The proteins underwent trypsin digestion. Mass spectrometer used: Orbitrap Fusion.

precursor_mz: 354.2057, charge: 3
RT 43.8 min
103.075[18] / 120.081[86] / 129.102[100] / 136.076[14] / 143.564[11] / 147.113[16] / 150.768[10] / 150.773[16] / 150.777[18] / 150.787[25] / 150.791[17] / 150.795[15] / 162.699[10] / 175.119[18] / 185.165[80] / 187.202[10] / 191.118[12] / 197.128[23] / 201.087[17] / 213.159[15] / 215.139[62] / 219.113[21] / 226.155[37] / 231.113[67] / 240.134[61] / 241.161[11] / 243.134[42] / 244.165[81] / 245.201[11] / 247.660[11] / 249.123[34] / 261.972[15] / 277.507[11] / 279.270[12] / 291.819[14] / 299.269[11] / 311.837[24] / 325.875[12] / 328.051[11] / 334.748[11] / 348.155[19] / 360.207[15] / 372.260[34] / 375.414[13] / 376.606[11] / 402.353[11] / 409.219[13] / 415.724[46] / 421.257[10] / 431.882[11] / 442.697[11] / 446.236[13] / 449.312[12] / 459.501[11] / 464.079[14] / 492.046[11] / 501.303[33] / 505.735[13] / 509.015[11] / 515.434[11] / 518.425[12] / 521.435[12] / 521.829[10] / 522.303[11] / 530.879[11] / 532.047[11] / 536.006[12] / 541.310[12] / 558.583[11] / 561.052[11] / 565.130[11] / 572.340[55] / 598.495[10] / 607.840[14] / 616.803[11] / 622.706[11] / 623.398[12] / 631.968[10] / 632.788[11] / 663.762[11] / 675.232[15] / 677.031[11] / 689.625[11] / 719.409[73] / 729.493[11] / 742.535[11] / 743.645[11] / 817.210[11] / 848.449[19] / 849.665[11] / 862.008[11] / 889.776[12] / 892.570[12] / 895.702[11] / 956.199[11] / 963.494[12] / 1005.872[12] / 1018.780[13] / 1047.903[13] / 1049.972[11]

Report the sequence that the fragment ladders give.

Since the precursor at m/z 354.2057 has charge 3+, its neutral mass is 1059.595 Da.

In the y series, reading runs from the C-terminus and begins at water plus a proton (19.018):
y1 147.113: +128.095 = K
y2 244.165: +97.052 = P
y3 372.260: +128.095 = K
y4 501.303: +129.043 = E
y5 572.340: +71.037 = A
y6 719.409: +147.069 = F
y7 848.449: +129.040 = E
Remaining mass between the last y ion and MH+: 212.15 = a gap that fits L/I + V (order open)

From these steps alone: <212.15>EFAEKPK.

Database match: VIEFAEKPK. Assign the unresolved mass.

VI weighs 212.152, for the gap of 212.15.
The peptide's calculated mass is 1059.596 Da.

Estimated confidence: very high
Ions assigned:
m/z 147.113: y1
m/z 244.165: y2
m/z 372.260: y3
m/z 501.303: y4
m/z 572.340: y5
m/z 719.409: y6
m/z 360.207: y6²⁺
m/z 848.449: y7
m/z 213.159: b2
m/z 129.102: y1-H2O
m/z 226.155: y2-H2O
m/z 415.724: y7-H2O²⁺
m/z 185.165: a2
m/z 348.155: int(EFA)
m/z 120.081: immonium F